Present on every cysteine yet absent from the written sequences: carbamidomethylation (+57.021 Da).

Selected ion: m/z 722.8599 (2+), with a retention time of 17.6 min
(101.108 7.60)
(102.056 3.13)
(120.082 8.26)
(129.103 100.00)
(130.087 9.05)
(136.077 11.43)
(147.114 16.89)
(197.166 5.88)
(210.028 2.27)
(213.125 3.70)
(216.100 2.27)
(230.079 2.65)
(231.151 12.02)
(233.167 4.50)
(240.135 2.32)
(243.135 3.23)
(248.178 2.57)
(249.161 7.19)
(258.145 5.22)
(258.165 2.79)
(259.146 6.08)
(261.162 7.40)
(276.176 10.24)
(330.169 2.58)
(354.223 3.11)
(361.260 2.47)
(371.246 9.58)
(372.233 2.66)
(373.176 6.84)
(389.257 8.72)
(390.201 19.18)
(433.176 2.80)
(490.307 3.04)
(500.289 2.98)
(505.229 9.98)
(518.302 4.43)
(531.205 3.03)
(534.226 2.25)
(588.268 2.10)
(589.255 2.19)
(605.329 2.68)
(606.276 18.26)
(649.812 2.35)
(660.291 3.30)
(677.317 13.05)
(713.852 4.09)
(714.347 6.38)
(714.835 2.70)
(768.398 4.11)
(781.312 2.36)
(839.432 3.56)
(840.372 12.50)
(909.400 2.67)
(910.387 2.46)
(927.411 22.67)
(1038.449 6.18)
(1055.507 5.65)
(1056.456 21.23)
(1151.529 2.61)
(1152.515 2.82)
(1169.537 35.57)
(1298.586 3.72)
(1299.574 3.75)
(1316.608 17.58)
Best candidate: KFLESYATDNEK, almost certain, 99%
Elemental formula: C64H97N15O23 | Calculated monoisotopic mass: 1443.6882 Da | Cleavages seen: 10 of 11 | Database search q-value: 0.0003 | Precursor neutral mass: 1443.705 Da | Residues whose order the peaks leave open: N10-E11
Peak labels:
147.11: y1
390.20: y3
505.23: y4
606.28: y5
677.32: y6
840.37: y7
927.41: y8
1056.46: y9
1316.61: y11
276.18: b2
389.26: b3
518.30: b4
605.33: b5
768.40: b6
839.43: b7
1055.51: b9
1298.59: b11
649.81: b11++
129.10: y1-H2O
130.09: y1-NH3
258.15: y2-H2O
373.18: y3-NH3
588.27: y5-H2O
589.26: y5-NH3
660.29: y6-NH3
909.40: y8-H2O
910.39: y8-NH3
1038.45: y9-H2O
1299.57: y11-NH3
258.17: b2-H2O
259.15: b2-NH3
371.25: b3-H2O
372.23: b3-NH3
500.29: b4-H2O
1151.53: b10-H2O
1152.52: b10-NH3
101.11: a1
248.18: a2
361.26: a3
490.31: a4
713.85: precursor-H2O++
714.35: precursor-NH3++
230.08: int(DN)
233.17: int(FL-CO)
243.14: int(LE)
261.16: int(FL)
330.17: int(LES)
102.06: immonium E
120.08: immonium F
136.08: immonium Y

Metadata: The protease used was trypsin. The peptides were measured on Q Exactive.